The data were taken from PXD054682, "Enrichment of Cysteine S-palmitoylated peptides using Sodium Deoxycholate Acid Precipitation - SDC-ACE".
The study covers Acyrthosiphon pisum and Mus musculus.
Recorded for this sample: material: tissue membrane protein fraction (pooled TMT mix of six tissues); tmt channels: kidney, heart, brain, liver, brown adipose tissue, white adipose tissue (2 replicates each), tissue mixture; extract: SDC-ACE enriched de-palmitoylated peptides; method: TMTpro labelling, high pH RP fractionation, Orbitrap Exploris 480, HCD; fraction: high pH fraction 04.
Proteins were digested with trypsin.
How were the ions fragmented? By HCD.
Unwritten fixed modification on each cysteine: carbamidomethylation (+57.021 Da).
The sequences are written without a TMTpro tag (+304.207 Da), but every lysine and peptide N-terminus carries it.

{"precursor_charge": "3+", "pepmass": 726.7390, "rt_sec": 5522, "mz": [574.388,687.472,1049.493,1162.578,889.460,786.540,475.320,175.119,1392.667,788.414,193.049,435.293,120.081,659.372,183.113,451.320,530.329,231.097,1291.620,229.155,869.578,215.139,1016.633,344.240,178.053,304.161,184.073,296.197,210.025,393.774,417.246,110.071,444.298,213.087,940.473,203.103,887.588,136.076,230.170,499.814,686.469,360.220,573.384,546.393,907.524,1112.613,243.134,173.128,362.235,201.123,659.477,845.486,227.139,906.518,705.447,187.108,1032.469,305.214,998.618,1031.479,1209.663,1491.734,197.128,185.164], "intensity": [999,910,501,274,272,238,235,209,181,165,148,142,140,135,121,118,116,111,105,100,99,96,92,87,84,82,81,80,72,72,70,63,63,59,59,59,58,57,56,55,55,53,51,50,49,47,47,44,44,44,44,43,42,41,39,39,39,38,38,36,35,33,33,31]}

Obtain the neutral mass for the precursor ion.
Mass (neutral) 2177.195 Da, computed as (m/z − 1.00728) × 3.

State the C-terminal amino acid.
Arginine, symbol R.

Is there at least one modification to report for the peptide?
None.

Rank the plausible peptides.
GLVIVTELCTEELLER
Posterior probability: 0.99

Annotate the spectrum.
173.128 (internal VT-CO), 175.119 (y(1)), 183.113 (internal VT-H2O), 201.123 (internal VT), 203.103 (internal TE-CO), 213.087 (internal TE-H2O), 215.139 (internal EL-CO), 231.097 (internal TE), 243.134 (internal EL), 304.161 (y(2)), 305.214 (cleaved tag), 362.235 (b(1)), 417.246 (y(3)), 475.320 (b(2)), 530.329 (y(4)), 546.393 (a(3)), 574.388 (b(3)), 659.372 (y(5)), 659.477 (a(4)), 687.472 (b(4)), 786.540 (b(5)), 788.414 (y(6)), 869.578 (b(6)-H2O), 887.588 (b(6)), 889.460 (y(7)), 998.618 (b(7)-H2O), 1016.633 (b(7)), 1031.479 (y(8)-H2O), 1032.469 (y(8)-NH3), 1049.493 (y(8)), 1162.578 (y(9)), 1291.620 (y(10)), 1392.667 (y(11)), 1491.734 (y(12))